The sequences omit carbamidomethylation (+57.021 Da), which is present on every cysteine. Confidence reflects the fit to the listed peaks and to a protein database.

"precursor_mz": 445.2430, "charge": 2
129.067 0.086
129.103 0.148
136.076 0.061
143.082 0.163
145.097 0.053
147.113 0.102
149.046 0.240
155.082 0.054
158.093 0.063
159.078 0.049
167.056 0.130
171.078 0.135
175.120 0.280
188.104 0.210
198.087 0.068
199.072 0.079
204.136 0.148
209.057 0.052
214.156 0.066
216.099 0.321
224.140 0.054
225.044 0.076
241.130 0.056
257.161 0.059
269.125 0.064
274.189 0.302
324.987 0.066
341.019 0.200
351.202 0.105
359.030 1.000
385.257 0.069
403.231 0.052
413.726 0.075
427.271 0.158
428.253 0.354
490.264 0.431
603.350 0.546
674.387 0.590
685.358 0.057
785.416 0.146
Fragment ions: 175.120: y1; 274.189: y2; 403.231: y3; 490.264: y4; 603.350: y5; 674.387: y6; 216.099: b2; 158.093: y1-NH3; 257.161: y2-NH3; 198.087: b2-H2O; 199.072: b2-NH3; 269.125: b3-H2O; 188.104: a2
Call: NTALSEVR, 99%
Mods: none
Calculated mass: 888.4665 Da
Error: +5.6 ppm
Intensity explained: 44%
Bond coverage: 6 of 7
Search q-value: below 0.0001
From protein: Dirigent protein 20 (DIR20, Q9C891)
Location: 137-144
Species: Arabidopsis thaliana
Order not shown by the fragments: N1-T2

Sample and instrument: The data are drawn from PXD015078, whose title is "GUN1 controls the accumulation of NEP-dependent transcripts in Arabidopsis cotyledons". Organism(s): Arabidopsis thaliana. Sample conditions: strain: Col-0; genotype: wild type; material: seedlings (cotyledons); treatment: lincomycin; time: 6 days after sowing; extract: soluble protein fraction. Protease for the digest: trypsin. Acquisition was done on Q Exactive.